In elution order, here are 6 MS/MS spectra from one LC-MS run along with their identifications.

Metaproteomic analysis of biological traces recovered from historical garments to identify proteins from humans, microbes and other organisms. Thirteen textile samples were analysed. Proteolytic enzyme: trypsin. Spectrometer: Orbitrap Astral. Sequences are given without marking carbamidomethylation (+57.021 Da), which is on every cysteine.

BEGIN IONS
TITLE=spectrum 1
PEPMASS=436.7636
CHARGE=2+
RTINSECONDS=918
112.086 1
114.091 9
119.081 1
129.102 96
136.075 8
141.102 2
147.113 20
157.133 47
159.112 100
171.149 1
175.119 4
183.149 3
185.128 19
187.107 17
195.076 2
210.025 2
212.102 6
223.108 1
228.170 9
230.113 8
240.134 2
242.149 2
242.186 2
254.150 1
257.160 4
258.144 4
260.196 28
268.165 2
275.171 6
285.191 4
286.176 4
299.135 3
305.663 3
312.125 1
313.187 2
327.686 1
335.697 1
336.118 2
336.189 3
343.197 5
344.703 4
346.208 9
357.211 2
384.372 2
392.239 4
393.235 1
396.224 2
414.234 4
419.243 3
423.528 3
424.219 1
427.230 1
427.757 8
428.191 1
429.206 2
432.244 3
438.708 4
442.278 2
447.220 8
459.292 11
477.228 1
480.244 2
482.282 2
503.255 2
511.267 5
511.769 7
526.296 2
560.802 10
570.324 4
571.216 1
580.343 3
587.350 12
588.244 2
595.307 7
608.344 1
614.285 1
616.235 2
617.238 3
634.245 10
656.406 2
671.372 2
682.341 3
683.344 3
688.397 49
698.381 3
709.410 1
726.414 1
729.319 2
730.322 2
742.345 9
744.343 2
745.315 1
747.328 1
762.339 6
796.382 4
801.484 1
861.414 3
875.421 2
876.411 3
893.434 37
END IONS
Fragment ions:
m/z 147.113: y1+
m/z 275.171: y2+
m/z 346.208: y3+
m/z 459.292: y4+
m/z 587.350: y5+
m/z 688.397: y6+
m/z 344.703: y6++
m/z 801.484: y7+
m/z 185.128: b2+
m/z 286.176: b3+
m/z 414.234: b4+
m/z 726.414: b7+
m/z 129.102: y1-H2O+
m/z 257.160: y2-H2O+
m/z 258.144: y2-NH3+
m/z 570.324: y5-NH3+
m/z 671.372: y6-NH3+
m/z 335.697: y6-H2O++
m/z 336.189: y6-NH3++
m/z 392.239: y7-H2O++
m/z 268.165: b3-H2O+
m/z 396.224: b4-H2O+
m/z 580.343: b6-H2O+
m/z 157.133: a2+
m/z 427.757: parent-H2O++
m/z 313.187: int. QIA
m/z 343.197: int. LTQ
Potential peptides:
* ALTQIAQK [0.99]
Bonds covered: 7 of 7; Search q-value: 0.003; Order not fixed by the main ion series: none
Probably co-isolated: SVVKPNSYGDIK, 3+, precursor 436.24. Ions: b2+ 187.107, y2+ 260.196, y4+ 432.244, y5+ 595.307, y6+ 682.341, y7+ 796.382, y8+ 893.434

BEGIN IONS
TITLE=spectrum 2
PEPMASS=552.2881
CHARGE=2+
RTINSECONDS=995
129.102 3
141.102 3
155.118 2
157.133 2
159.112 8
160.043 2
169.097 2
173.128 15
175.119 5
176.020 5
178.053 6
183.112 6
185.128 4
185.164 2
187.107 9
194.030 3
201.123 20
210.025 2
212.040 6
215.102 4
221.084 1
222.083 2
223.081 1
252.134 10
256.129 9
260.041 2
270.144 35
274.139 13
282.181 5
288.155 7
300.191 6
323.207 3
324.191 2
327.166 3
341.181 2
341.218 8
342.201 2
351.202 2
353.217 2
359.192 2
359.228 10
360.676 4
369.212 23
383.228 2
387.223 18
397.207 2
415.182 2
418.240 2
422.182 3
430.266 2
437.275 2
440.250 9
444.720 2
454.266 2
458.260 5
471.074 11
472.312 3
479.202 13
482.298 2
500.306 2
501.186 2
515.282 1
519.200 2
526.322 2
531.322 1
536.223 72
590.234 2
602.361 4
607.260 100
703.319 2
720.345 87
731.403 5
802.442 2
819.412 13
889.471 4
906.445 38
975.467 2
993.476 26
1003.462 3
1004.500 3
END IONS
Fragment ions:
m/z 175.119: y1+
m/z 418.240: y4+
m/z 531.322: y5+
m/z 602.361: y6+
m/z 731.403: y7+
m/z 802.442: y8+
m/z 889.471: y9+
m/z 1004.500: y10+
m/z 215.102: b2+
m/z 187.107: a2+
m/z 274.139: a3+
Potential peptides:
* VDSAEALATAR [0.90]
Bonds covered: 8 of 10; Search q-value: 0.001; Order not fixed by the main ion series: A8-A10

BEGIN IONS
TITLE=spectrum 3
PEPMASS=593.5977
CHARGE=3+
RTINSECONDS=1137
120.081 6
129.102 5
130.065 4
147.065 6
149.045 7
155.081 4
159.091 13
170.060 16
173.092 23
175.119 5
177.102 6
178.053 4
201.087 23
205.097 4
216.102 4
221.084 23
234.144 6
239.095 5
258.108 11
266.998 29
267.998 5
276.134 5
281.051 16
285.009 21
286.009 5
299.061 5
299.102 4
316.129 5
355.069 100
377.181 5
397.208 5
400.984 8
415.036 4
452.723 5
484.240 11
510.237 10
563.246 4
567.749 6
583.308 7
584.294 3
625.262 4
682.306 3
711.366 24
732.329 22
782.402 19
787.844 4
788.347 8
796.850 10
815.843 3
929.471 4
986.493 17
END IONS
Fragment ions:
m/z 175.119: y1+
m/z 452.723: y7++
m/z 510.237: y8++
m/z 567.749: y9++
m/z 625.262: y10++
m/z 732.329: y12++
m/z 796.850: y13++
m/z 316.129: b2+
m/z 787.844: y13-H2O++
m/z 159.091: imm(W)
Potential peptides:
* WETLDDDRENGCIR [0.99]
Bonds covered: 7 of 13; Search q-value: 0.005; Order not fixed by the main ion series: T3-L4, R8-I13
Probably co-isolated: AEGFAGAVSYSK, 2+, precursor 593.79. Ions: b2+ 201.087, y2+ 234.144, b3+ 258.108, y3+ 397.208, y4+ 484.240, y5+ 583.308, y7+ 711.366, y8+ 782.402, y9+ 929.471, y10+ 986.493

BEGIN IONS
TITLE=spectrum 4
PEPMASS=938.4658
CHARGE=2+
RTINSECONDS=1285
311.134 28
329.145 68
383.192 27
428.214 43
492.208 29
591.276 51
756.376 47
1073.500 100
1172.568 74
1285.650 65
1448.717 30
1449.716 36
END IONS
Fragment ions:
m/z 756.376: y6+
m/z 1073.500: y9+
m/z 1172.568: y10+
m/z 1285.650: y11+
m/z 1448.717: y12+
m/z 329.145: b4+
m/z 428.214: b5+
m/z 591.276: b6+
m/z 311.134: b4-H2O+
m/z 1449.716: y12+ M+1
Potential peptides:
* AGAEVYIVTTDTHFSHK [0.90]
Bonds covered: 6 of 16; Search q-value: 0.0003; Order not fixed by the main ion series: A1-E4, T9-D11, T12-K17

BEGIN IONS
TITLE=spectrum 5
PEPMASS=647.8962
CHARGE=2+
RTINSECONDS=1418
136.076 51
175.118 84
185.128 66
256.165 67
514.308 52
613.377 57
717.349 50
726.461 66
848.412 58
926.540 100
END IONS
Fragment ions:
m/z 175.118: y1+
m/z 514.308: y4+
m/z 613.377: y5+
m/z 726.461: y6+
m/z 926.540: y8+
m/z 185.128: b2+
m/z 256.165: b3+
Potential peptides:
* LAALAEIVKPNR [0.99]
Bonds covered: 7 of 11; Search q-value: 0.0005; Order not fixed by the main ion series: L1-A2, A5-E6, K9-N11

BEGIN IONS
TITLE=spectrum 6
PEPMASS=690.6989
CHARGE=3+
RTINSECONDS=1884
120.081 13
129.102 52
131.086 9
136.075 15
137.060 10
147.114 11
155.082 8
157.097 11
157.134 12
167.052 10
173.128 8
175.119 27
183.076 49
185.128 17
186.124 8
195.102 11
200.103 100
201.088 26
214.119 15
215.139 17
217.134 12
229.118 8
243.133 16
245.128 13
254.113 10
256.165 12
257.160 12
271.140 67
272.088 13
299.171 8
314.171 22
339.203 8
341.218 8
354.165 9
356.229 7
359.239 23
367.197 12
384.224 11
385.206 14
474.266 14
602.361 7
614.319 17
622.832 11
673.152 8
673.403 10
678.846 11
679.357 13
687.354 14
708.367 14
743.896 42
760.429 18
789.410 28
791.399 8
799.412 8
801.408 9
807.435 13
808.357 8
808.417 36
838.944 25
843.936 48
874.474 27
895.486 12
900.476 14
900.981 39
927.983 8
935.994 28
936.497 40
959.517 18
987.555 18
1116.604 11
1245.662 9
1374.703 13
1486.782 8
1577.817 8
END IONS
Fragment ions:
m/z 175.119: y1+
m/z 359.239: y3+
m/z 474.266: y4+
m/z 602.361: y5+
m/z 673.403: y6+
m/z 760.429: y7+
m/z 874.474: y8+
m/z 987.555: y9+
m/z 1116.604: y10+
m/z 622.832: y11++
m/z 687.354: y12++
m/z 1486.782: y13+
m/z 743.896: y13++
m/z 808.417: y14++
m/z 843.936: y15++
m/z 900.476: y16++
m/z 935.994: y17++
m/z 200.103: b2+
m/z 271.140: b3+
m/z 384.224: b4+
m/z 614.319: y11-NH3++
m/z 678.846: y12-NH3++
m/z 799.412: y14-H2O++
m/z 183.076: b2-NH3+
m/z 254.113: b3-NH3+
m/z 367.197: b4-NH3+
m/z 356.229: a4+
m/z 157.134: int. AL-CO
m/z 185.128: int. AL
m/z 201.088: int. AE
m/z 215.139: int. EI-CO
m/z 243.133: int. EI
m/z 256.165: int. ALA
m/z 314.171: int. LAE
m/z 385.206: int. ALAE
m/z 936.497: y17++ M+1
Potential peptides:
* AQALAEIEQELNSAKDALR [0.99]
Bonds covered: 16 of 18; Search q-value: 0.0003; Order not fixed by the main ion series: A1-Q2, A17-L18